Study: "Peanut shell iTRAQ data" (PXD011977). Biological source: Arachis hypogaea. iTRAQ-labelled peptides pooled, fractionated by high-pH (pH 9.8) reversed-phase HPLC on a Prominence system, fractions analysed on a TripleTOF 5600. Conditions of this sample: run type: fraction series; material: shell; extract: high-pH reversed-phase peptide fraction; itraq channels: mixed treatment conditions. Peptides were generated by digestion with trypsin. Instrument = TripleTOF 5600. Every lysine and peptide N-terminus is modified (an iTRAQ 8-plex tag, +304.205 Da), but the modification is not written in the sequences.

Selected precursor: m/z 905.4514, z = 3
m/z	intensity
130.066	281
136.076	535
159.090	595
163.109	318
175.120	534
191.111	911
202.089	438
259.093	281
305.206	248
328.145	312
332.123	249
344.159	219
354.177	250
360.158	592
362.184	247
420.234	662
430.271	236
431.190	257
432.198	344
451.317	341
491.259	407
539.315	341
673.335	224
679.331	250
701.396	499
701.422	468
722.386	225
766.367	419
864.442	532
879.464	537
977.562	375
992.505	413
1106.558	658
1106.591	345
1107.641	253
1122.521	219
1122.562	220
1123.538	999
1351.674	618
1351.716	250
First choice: DAPLYLEWAPFDILSQSTTSR - high
Theoretical neutral mass: 2713.3906 Da; Mass error: -21.4 ppm; Share of listed intensity explained: 35%; Bond coverage: 9 of 20; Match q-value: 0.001
Assigned peaks:
* 136.08 = imm(Y)
* 159.09 = imm(W)
* 175.12 = y1
* 420.23 = b1
* 431.19 = internal-APFD
* 679.33 = y6
* 701.42 = b4
* 766.37 = y7
* 879.46 = y8
* 977.56 = b6
* 1106.59 = b7
* 1351.67 = y12